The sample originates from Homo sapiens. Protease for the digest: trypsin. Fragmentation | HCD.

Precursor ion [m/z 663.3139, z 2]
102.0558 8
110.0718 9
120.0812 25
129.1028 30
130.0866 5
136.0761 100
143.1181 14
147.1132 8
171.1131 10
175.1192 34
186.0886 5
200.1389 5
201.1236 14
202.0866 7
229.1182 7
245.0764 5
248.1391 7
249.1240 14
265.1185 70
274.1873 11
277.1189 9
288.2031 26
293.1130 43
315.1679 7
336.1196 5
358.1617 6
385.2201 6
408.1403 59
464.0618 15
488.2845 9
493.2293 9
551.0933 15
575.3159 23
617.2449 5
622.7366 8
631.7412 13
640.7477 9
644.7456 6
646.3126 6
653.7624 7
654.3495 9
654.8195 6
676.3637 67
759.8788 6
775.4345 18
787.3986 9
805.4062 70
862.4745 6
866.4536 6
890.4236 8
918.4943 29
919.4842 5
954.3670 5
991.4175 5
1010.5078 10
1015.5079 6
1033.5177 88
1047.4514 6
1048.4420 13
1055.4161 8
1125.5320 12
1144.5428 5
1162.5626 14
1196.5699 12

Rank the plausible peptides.
YEDLETSAELR, probability 99%

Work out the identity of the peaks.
[(175.1192, "y1"), (288.2031, "y2"), (488.2845, "y4"), (575.3159, "y5"), (676.3637, "y6"), (805.4062, "y7"), (918.4943, "y8"), (1033.5177, "y9"), (1162.5626, "y10"), (293.1130, "b2"), (408.1403, "b3"), (787.3986, "y7-H2O"), (1015.5079, "y9-H2O"), (1144.5428, "y10-H2O"), (265.1185, "a2"), (201.1236, "int DL-CO"), (229.1182, "int DL"), (245.0764, "int ED"), (358.1617, "int EDL"), (102.0558, "imm. E"), (136.0761, "imm. Y")]